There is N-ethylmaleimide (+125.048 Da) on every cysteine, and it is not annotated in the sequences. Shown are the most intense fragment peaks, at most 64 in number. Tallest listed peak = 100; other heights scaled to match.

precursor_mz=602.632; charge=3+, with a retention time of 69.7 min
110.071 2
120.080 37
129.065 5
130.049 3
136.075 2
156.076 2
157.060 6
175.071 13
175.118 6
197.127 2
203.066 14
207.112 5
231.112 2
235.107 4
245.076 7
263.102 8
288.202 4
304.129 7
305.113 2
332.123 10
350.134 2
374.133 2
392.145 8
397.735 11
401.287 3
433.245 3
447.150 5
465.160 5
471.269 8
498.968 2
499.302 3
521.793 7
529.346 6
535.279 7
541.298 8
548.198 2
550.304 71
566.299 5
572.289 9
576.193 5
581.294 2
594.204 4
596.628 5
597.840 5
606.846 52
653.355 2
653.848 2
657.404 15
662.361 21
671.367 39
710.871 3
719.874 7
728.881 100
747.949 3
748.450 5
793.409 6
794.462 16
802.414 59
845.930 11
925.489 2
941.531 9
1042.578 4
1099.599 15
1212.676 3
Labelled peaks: 175.118: y1, 288.202: y2, 401.287: y3, 529.346: y4, 657.404: y5, 794.462: y6, 397.735: y6++, 941.531: y7, 471.269: y7++, 1042.578: y8, 521.793: y8++, 1099.599: y9, 550.304: y9++, 1212.676: y10, 606.846: y10++, 671.367: y11++, 728.881: y12++, 802.414: y13++, 535.279: y13+++, 845.930: y14++, 203.066: b2, 350.134: b3, 465.160: b4, 594.204: b5, 541.298: y9-H2O++, 597.840: y10-H2O++, 662.361: y11-H2O++, 719.874: y12-H2O++, 793.409: y13-H2O++, 332.123: b3-H2O, 447.150: b4-H2O, 576.193: b5-H2O, 175.071: a2, 596.628: prec-H2O+++, 207.112: internal SF-CO, 235.107: internal SF, 245.076: internal DE, 263.102: internal FD, 374.133: internal FDE-H2O, 392.145: internal FDE, 110.071: H immonium, 120.080: F immonium
Top hit: N(deam)SFDEIGTFHQQILR
How sure: high, 99%
Other contenders: none
Mods: deamidation on N1
Chemical formula: C80H120N22O26
Monoisotopic mass: 1804.8744 Da
Explained intensity: 90%
Bond coverage: 14 of 14
Precursor neutral mass: 1804.874 Da

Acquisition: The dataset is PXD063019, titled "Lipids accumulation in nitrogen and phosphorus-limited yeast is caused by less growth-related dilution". The study's record names Yarrowia lipolytica and Rhodotorula toruloides. Sample details: strain: IFO0880; material: cells; method: label-free data-dependent acquisition, Orbitrap Fusion Lumos. The enzyme used for digestion was trypsin. The technique used to fragment the peptides was HCD.